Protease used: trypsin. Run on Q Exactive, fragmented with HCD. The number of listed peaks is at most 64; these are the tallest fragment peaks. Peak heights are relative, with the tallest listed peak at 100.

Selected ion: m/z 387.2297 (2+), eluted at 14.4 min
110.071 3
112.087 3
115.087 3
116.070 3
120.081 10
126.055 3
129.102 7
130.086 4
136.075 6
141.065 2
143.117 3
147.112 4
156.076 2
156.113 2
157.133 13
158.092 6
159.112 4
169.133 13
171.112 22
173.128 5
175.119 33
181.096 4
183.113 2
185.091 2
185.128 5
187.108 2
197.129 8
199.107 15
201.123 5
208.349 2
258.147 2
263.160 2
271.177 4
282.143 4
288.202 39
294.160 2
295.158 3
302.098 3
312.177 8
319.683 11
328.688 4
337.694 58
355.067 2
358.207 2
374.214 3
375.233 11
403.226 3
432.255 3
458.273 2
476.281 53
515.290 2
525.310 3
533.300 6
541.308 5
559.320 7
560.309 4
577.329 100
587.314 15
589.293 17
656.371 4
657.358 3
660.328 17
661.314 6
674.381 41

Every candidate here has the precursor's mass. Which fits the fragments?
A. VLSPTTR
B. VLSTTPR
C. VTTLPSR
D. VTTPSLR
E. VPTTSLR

VPTTSLR, choice E. Count of matched b and y ions: 3 for A, 3 for B, 4 for C, 6 for D and 8 for E.

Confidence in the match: very high
Identified fragments: 112.087 is immonium R-NH3 | 158.092 is y1-NH3 | 169.133 is a2 | 171.112 is internal PT-CO | 173.128 is internal SL-CO | 175.119 is y1 | 181.096 is internal PT-H2O | 183.113 is internal SL-H2O | 197.129 is b2 | 199.107 is internal PT | 201.123 is internal SL | 271.177 is y2-NH3 | 288.202 is y2 | 328.688 is y6-H2O++ | 337.694 is y6++ | 358.207 is y3-NH3 | 375.233 is y3 | 458.273 is y4-H2O | 476.281 is y4 | 559.320 is y5-H2O | 577.329 is y5 | 656.371 is y6-H2O | 657.358 is y6-NH3 | 674.381 is y6